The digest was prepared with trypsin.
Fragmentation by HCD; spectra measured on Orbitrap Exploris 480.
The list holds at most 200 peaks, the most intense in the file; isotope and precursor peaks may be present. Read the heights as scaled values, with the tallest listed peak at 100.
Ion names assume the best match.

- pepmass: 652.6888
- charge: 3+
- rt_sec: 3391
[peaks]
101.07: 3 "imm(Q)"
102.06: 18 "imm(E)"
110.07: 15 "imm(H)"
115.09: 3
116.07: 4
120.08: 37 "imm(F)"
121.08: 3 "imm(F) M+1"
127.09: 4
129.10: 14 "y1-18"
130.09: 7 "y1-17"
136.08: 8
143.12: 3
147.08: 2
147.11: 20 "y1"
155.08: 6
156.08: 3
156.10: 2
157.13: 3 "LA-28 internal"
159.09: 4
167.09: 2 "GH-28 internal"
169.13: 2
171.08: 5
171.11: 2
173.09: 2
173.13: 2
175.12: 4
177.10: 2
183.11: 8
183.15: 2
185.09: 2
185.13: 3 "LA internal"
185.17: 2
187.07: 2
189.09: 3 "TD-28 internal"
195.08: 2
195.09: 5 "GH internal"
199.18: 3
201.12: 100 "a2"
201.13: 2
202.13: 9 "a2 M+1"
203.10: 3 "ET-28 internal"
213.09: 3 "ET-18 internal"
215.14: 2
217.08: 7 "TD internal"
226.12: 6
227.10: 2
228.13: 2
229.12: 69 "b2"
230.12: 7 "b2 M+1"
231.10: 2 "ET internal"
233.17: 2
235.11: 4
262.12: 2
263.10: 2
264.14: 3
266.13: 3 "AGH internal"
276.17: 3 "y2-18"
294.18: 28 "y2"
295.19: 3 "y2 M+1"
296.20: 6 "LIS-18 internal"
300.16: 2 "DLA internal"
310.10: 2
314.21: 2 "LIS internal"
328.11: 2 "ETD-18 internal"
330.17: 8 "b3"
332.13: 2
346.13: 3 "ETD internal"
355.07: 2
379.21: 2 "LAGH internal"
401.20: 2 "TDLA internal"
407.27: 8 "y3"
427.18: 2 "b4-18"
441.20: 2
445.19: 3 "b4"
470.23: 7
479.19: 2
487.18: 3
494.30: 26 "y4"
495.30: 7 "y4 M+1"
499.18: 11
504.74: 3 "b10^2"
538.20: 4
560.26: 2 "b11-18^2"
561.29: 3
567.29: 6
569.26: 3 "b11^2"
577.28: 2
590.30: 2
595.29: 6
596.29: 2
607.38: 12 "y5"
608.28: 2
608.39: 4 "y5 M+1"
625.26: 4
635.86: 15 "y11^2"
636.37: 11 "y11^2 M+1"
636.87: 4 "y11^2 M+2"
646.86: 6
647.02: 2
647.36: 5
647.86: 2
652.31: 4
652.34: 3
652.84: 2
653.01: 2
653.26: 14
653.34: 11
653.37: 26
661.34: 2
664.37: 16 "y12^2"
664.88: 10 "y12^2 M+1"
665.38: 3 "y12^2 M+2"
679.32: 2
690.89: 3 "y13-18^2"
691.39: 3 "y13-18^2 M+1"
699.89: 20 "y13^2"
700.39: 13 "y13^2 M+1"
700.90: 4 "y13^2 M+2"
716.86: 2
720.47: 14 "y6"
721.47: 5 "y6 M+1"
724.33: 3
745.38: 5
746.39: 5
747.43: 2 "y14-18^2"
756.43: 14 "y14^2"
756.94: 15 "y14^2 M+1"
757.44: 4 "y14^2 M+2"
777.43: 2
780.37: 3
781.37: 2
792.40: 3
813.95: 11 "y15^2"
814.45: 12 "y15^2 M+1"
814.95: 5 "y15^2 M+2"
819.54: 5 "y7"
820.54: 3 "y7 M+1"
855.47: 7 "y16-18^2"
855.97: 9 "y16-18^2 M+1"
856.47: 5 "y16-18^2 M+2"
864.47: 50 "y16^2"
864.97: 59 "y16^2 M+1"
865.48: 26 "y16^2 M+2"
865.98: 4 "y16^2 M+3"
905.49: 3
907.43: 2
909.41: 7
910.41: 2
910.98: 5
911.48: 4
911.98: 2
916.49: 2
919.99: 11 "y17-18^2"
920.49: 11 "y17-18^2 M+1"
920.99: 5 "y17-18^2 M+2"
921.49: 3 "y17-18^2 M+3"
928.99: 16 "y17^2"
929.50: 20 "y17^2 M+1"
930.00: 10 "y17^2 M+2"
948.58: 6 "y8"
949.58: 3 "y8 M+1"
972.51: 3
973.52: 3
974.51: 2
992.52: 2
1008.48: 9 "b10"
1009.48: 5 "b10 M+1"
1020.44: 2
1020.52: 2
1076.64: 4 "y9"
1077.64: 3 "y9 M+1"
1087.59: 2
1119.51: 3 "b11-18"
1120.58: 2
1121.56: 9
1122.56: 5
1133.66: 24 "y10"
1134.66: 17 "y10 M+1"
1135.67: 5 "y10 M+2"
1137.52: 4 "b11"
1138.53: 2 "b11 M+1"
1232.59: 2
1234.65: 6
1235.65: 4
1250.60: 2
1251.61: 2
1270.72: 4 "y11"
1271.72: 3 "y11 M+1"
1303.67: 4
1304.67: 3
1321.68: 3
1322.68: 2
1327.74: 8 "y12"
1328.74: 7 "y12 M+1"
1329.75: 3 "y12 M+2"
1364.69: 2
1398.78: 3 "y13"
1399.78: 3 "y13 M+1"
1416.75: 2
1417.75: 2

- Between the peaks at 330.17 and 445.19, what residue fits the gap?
  That is a gap of 115.02, so it matches aspartate (D) (residue mass 115.03).

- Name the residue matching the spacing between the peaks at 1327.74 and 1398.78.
  The two peaks differ by 71.04; this matches alanine (A), residue mass 71.04.

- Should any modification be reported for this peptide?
  No, none.

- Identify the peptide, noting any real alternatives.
  VETDLAGHGQEVLISLFK, confident, 99%

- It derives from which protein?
  Myoglobin (MB, A0A8C9CZ12, Panthera leo), residues 18 to 35 (other genes whose proteins hold it: 1).